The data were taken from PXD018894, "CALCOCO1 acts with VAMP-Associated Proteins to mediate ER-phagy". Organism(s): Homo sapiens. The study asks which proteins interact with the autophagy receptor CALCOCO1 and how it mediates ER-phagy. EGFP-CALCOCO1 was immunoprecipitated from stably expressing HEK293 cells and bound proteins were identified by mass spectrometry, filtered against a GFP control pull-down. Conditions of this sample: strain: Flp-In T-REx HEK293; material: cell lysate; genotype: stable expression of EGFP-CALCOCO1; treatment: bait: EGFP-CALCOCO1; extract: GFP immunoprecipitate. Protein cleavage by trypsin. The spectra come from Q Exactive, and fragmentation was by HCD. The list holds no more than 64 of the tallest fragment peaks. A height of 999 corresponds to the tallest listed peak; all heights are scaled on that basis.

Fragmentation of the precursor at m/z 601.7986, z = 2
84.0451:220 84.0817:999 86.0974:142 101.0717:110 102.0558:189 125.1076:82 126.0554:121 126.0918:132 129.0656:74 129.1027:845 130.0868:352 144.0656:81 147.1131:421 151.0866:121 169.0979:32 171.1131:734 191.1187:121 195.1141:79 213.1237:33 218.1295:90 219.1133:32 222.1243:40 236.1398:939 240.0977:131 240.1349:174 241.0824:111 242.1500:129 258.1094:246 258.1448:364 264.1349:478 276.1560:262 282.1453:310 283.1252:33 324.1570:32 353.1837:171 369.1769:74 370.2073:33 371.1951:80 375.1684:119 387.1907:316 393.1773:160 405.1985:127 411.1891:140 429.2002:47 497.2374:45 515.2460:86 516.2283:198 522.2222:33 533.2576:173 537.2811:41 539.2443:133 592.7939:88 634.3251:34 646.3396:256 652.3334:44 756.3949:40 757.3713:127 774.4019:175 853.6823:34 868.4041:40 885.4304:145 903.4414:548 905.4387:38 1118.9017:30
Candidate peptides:
- [Acetyl]-EKEQLQEEK (confidence 0.55)
- EK[Acetyl]EQLQEEK (confidence 0.30)
Localization is not certain.
Source protein: Calcium-binding and coiled-coil domain-containing protein 1 (CALCOCO1, Q9P1Z2)
Residues: 485-493
Peak annotations, assuming the first: imm. E-H2O (84.05), imm. K-NH3 (84.08), imm. L/I (86.10), imm. Q (101.07), imm. E (102.06), y1-H2O (129.10), y1-NH3 (130.09), a1 (144.07), y1 (147.11), y2-H2O (258.14), y2 (276.16), b2-H2O (282.15), internal-EQL-H2O (353.18), internal-QLQ (370.21), internal-EQL (371.20), y3-H2O (387.19), y3 (405.20), b3-H2O (411.19), b3 (429.20), y4-H2O (515.25), y4-NH3 (516.23), y4 (533.26), b4-H2O (539.24), prec-H2O²⁺ (592.79), y5 (646.34), b5-H2O (652.33), y6-H2O (756.39), y6-NH3 (757.37), y6 (774.40), y7-H2O (885.43), y7 (903.44)